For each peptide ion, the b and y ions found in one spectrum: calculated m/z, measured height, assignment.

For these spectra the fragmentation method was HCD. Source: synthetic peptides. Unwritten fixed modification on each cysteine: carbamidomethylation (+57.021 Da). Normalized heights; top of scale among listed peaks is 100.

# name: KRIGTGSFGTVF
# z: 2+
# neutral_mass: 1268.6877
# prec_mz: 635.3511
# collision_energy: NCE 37
     peak_mz        Abund   assignment
     166.086        100.0           y1
     265.155         56.2           y2
     285.203         20.8           b2
     307.193          2.1         b6^2
     350.709         12.5         b7^2
     398.287          4.2           b3
     424.243         14.6         b8^2
     452.754         27.1         b9^2
     455.309          8.3           b4
     503.277         41.7        b10^2
     552.812          8.3        b11^2
     556.357         10.4           b5
     613.378         29.2           b6
     700.410         58.3           b7
     847.478         39.6           b8
     904.500        100.0           b9
    1005.548         79.2          b10
    1104.616         14.6          b11
    1141.600          6.2          y11
$$$$

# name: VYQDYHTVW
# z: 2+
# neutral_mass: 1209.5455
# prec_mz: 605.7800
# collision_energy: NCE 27
     peak_mz        Abund   assignment
     205.097        100.0           y1
     263.139         45.0           b2
     304.166          5.0           y2
     391.198          6.0           b3
     454.201         10.0         b7^2
     474.714          8.0         y7^2
     503.735          2.0         b8^2
     506.225          4.0           b4
     542.272         10.0           y4
     556.246         15.0         y8^2
     669.288          1.0           b5
     705.336         11.0           y5
     806.347          5.0           b6
     820.362         24.0           y6
     907.394         23.0           b7
     948.421         56.0           y7
    1006.463         26.0           b8
    1111.484         21.0           y8
$$$$

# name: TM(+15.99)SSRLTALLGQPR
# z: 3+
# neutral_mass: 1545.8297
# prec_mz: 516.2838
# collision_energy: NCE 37
     peak_mz        Abund   assignment
     175.119          9.0           y1
     249.090          7.0           b2
     272.172         17.0           y2
     290.131          3.0         b5^2
     397.197          6.0         b7^2
     400.230          6.0           y3
     432.716          4.0         b8^2
     457.252        100.0           y4
     570.336         69.0           y5
     579.255          3.0           b5
     606.365         10.0        y11^2
     649.881         99.0        y12^2
     683.420         25.0           y6
     723.398          9.0        y13^2
     754.457         17.0           y7
     793.387          5.0           b7
     855.505          9.0           y8
     864.424         24.0           b8
     968.589          7.0           y9
     977.508         11.0           b9
$$$$

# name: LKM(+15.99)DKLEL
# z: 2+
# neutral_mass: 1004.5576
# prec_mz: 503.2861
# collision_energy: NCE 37
     peak_mz        Abund   assignment
     132.102         85.7           y1
     242.186         62.5           b2
     261.145          7.1           y2
     316.675         10.7         b5^2
     373.217         14.3         b6^2
     374.229          8.9           y3
     389.222          8.9           b3
     437.739         16.1         b7^2
     446.744         66.1         y7^2
     502.324         32.2           y4
     504.249        100.0           b4
     617.350         25.0           y5
     632.344         32.2           b5
     745.428         10.7           b6
     764.386         53.6           y6
     874.470          8.9           b7
     892.481         16.1           y7
$$$$

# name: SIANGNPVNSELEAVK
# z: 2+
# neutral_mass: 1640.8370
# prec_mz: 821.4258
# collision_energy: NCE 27
     peak_mz        Abund   assignment
     147.113          8.0           y1
     201.123         14.0           b2
     246.181          4.0           y2
     272.160          8.0           b3
     317.218          6.0           y3
     386.203          4.0           b4
     443.225          5.0           b5
     446.261          5.0           y4
     543.295         10.0        y10^2
     557.268          8.0           b6
     559.345          3.0           y5
     600.317          3.0        y11^2
     685.849          2.0        y13^2
     688.388          3.0           y6
     721.368         10.0        y14^2
     775.420          9.0           y7
     889.463         19.0           y8
     988.531          5.0           y9
    1085.584        100.0          y10
    1199.627         10.0          y11
    1256.648         14.0          y12
    1370.691          5.0          y13
    1441.728          6.0          y14
$$$$

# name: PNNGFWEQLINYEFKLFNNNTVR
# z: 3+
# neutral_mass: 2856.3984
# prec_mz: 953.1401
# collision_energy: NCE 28
     peak_mz        Abund   assignment
     175.119         27.3           y1
     212.103         50.0           b2
     326.146         27.3           b3
     375.235          4.5           y3
     383.167         13.6           b4
     489.278         13.6           y4
     530.236         22.7           b5
     553.309         18.2         y9^2
     603.321          9.1           y5
     626.844         36.4        y10^2
     691.365         13.6        y11^2
     716.315          9.1           b6
     717.364         31.8           y6
     829.918         40.9        y13^2
     845.358          9.1           b7
     864.432         81.8           y7
     886.460         27.3        y14^2
     943.002         31.8        y15^2
     973.416          9.1           b8
     977.516         95.5           y8
     997.494          9.1        b16^2
    1007.031         36.4        y16^2
    1071.553         54.5        y17^2
    1086.500          9.1           b9
    1105.611         22.7           y9
    1164.592        100.0        y18^2
    1199.584          9.1          b10
    1238.126         22.7        y19^2
    1252.680         40.9          y10
    1266.637         36.4        y20^2
    1313.627          4.5          b11
    1323.659         36.4        y21^2
    1380.680         13.6        y22^2
    1381.722         36.4          y11
    1544.786          9.1          y12
    1658.828         13.6          y13
$$$$

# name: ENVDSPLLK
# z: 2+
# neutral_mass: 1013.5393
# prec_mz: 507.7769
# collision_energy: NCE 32
     peak_mz        Abund   assignment
     147.113         23.0           y1
     244.093         28.0           b2
     260.197         23.0           y2
     343.161          1.0           b3
     373.281          5.0           y3
     386.234          3.0         y7^2
     470.334         37.0           y4
     557.366         64.0           y5
     672.393        100.0           y6
     771.461         36.0           y7
     885.504          5.0           y8
$$$$

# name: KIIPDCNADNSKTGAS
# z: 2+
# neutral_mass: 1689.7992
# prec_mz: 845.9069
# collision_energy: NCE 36
     peak_mz        Abund   assignment
     106.050          3.1           y1
     177.087          6.2           y2
     242.186         26.6           b2
     335.156          7.8           y4
     355.270        100.0           b3
     463.251         17.2           y5
     514.247          3.1         b9^2
     550.283         12.5           y6
     567.350          7.8           b5
     664.326         17.2           y7
     668.775         21.9        y13^2
     725.317         10.9        y14^2
     729.356          4.7        b13^2
     757.867          3.1        b14^2
     779.353         10.9           y8
     793.386          3.1        b15^2
     841.424          3.1           b7
     850.390          7.8           y9
     912.461          3.1           b8
     964.433          3.1          y10
    1027.488          7.8           b9
    1124.464          7.8          y11
    1141.531          7.8          b10
    1228.563          4.7          b11
    1239.491          6.2          y12
    1336.543         42.2          y13
$$$$

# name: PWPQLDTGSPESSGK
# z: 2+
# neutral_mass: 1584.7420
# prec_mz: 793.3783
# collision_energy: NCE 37
     peak_mz        Abund   assignment
     147.113          9.0           y1
     204.134         15.0           y2
     284.139         61.0           b2
     291.166         20.0           y3
     378.198         43.0           y4
     507.241          5.0           y5
     604.294        100.0           y6
     651.812         10.0        y13^2
     691.326         22.0           y7
     744.852          2.0        y14^2
     748.347         30.0           y8
     849.395         42.0           y9
     964.422         35.0          y10
    1077.506         42.0          y11
    1205.564          5.0          y12
    1302.617         29.0          y13
$$$$

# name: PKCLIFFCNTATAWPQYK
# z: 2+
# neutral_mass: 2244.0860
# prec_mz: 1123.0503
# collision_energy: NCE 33
     peak_mz        Abund   assignment
     147.113          3.0           y1
     226.155         19.0           b2
     310.176         20.0           y2
     386.186         18.0           b3
     438.235          7.0           y3
     499.270         18.0           b4
     535.287        100.0           y4
     612.354         15.0           b5
     721.367         18.0           y5
     759.422         10.0           b6
     792.404          8.0           y6
     893.452          8.0           y7
     906.491          8.0           b7
     964.489          7.0           y8
    1066.521          5.0           b8
    1179.579          5.0          y10
    1180.564          4.0           b9
    1339.610          6.0          y11
    1486.678          9.0          y12
    1524.734          7.0          b13
    1633.747          9.0          y13
    1710.813          5.0          b14
    1746.831          4.0          y14
$$$$

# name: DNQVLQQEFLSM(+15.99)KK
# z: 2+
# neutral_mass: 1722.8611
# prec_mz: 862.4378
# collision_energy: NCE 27
     peak_mz        Abund   assignment
     147.113         11.8           y1
     230.077         11.8           b2
     275.208         11.8           y2
     358.136        100.0           b3
     422.243         11.8           y3
     457.204         82.4           b4
     509.275         41.2           y4
     570.288         23.5           b5
     622.359         11.8           y5
     634.339         11.8        y10^2
     683.874         11.8        y11^2
     747.903         17.7        y12^2
     769.428         23.5           y6
     804.924         23.5        y13^2
     826.405         11.8           b7
     898.470         17.7           y7
     955.448         11.8           b8
    1026.529         35.3           y8
    1154.587         47.1           y9
    1267.672         70.6          y10
    1366.740         23.5          y11
$$$$

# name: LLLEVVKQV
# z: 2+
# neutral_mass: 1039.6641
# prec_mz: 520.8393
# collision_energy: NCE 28
     peak_mz        Abund   assignment
     118.086         10.0           y1
     227.175        100.0           b2
     246.145         15.0           y2
     340.259         13.0           b3
     374.240         35.0           y3
     407.755         12.0         y7^2
     464.297          3.0         y8^2
     469.302         10.0           b4
     473.308         26.0           y4
     568.370         12.0           b5
     572.377         39.0           y5
     667.439          7.0           b6
     701.419         48.0           y6
     795.534          3.0           b7
     814.503         82.0           y7
     923.592          8.0           b8
     927.587         12.0           y8
$$$$

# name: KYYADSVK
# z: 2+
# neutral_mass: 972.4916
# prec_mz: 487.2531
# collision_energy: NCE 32
     peak_mz        Abund   assignment
     147.113         38.5           y1
     246.181          5.1           y2
     292.166          9.0           b2
     333.213         25.6           y3
     448.240         15.4           y4
     519.277         21.8           y5
     641.293          7.7           b5
     682.341         88.5           y6
     728.325         11.5           b6
     827.393          7.7           b7
     845.404        100.0           y7
$$$$